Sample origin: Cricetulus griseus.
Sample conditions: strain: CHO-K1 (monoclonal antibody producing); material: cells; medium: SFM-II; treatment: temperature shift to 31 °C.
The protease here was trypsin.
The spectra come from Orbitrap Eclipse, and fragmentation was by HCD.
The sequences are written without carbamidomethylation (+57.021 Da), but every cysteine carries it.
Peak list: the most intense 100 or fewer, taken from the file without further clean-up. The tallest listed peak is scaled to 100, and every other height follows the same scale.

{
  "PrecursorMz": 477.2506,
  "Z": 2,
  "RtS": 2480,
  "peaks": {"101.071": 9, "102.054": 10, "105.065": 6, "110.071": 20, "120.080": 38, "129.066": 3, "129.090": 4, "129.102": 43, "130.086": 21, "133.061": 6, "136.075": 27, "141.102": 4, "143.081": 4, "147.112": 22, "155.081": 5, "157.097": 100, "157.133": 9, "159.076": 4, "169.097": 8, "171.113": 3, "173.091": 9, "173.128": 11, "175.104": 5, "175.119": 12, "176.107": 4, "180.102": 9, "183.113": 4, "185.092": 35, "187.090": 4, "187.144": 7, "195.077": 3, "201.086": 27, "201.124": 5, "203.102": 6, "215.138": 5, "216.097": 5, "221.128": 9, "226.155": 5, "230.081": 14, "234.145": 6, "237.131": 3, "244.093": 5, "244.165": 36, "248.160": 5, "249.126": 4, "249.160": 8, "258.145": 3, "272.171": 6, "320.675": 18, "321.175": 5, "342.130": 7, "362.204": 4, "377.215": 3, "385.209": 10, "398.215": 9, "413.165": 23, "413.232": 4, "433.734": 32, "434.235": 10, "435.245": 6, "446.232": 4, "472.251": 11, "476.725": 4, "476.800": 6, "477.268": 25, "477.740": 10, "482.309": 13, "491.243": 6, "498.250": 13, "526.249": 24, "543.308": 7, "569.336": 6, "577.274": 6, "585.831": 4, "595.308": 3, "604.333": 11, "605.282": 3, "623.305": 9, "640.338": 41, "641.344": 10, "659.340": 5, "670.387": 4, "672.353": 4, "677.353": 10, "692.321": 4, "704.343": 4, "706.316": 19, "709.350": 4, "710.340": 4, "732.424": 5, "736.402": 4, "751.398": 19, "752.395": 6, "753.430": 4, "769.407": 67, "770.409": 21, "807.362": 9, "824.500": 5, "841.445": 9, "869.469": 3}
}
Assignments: 147.112 (y1 +K); 244.165 (y2 +P); 543.308 (y5 +DAI); 672.353 (y6 +E); 769.407 (y7 +P); 385.209 (y7²⁺); 433.734 (y8²⁺ +P); 185.092 (b2 +SP); 710.340 (b7); 129.102 (y1-H2O); 130.086 (y1-NH3); 226.155 (y2-H2O); 751.398 (y7-H2O); 692.321 (b7-H2O); 157.097 (a2); 342.130 (PED internal); 413.165 (PEDA internal); 526.249 (PEDAI internal); 623.305 (PPEDAI internal); 102.054 (imm. E); 434.235 (y8²⁺ 13C); 752.395 (y7-H2O 13C); 770.409 (y7 13C)
Candidate sequences:
1) SPPEDAIPK (99%)
Modified residues: none
Molecular formula: C42H68N10O15
Mass error: +0.1 ppm
Matched intensity: 45%
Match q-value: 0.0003
Order taken from the database: D5-I7